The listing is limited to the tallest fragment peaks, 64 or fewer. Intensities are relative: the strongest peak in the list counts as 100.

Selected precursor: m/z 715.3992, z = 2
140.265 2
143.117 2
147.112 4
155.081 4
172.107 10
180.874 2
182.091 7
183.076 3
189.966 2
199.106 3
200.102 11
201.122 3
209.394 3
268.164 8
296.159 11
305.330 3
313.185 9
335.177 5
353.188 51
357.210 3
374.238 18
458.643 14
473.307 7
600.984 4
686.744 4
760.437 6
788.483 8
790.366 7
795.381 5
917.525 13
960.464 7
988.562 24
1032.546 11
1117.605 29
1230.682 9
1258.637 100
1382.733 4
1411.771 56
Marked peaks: 147.112: y1, 172.107: a2, 182.091: b2-H2O, 183.076: b2-NH3, 200.102: b2, 296.159: b3-NH3, 313.185: b3, 357.210: y3-NH3, 374.238: y3, 473.307: y4, 788.483: y7, 917.525: y8, 988.562: y9, 1117.605: y10, 1230.682: y11
Rank 1: QAIEAETTIVNLK
Estimated confidence: firm
Calculated monoisotopic mass: 1428.7824 Da
Precursor mass error: +1.0 ppm
Share of listed intensity explained: 35%
Bonds covered: 8 of 12
Order taken from the database: Q1-A2, T7-I9, N11-L12

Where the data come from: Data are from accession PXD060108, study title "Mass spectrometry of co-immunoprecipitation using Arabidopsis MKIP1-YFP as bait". Organism: Arabidopsis thaliana. Sample conditions: strain: Col-0; extract: anti-YFP co-immunoprecipitate. Peptides were generated by digestion with trypsin. Data were collected on Q Exactive. Charge deconvolution was applied to those fragments whose charge was readable.